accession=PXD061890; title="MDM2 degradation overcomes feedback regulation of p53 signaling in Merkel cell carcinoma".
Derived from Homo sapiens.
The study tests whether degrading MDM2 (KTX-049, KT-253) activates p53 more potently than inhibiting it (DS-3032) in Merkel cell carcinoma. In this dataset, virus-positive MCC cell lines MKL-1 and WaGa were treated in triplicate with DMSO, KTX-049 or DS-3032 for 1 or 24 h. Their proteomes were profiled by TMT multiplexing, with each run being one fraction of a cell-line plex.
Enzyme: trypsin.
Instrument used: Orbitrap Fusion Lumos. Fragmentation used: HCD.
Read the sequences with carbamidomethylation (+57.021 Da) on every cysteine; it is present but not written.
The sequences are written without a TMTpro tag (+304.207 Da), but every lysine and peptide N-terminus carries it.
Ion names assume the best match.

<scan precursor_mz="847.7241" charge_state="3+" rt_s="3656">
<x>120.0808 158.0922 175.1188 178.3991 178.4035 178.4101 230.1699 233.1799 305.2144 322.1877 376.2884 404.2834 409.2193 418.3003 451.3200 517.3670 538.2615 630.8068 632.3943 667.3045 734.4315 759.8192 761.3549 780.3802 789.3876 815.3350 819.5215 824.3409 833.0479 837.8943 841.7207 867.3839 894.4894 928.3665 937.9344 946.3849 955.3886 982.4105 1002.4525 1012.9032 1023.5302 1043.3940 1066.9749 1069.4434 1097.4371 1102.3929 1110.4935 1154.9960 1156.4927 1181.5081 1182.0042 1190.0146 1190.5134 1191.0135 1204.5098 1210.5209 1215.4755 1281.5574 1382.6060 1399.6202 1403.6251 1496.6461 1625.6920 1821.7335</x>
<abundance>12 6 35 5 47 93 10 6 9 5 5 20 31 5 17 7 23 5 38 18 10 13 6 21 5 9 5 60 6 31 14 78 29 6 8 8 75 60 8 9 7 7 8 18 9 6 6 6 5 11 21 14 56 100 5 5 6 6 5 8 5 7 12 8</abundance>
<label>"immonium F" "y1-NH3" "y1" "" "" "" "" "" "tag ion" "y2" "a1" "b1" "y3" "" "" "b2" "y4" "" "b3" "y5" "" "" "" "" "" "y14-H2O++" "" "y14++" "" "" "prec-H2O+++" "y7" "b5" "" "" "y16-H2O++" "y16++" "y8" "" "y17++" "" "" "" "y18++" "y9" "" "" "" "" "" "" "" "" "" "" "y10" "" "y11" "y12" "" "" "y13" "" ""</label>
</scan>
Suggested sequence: VIDFDENTALDDAEEESFR + a sodium ion in place of a proton (+21.982 Da) (site open)
Conf.: 90%
Runners-up: none
Protein's organism: Homo sapiens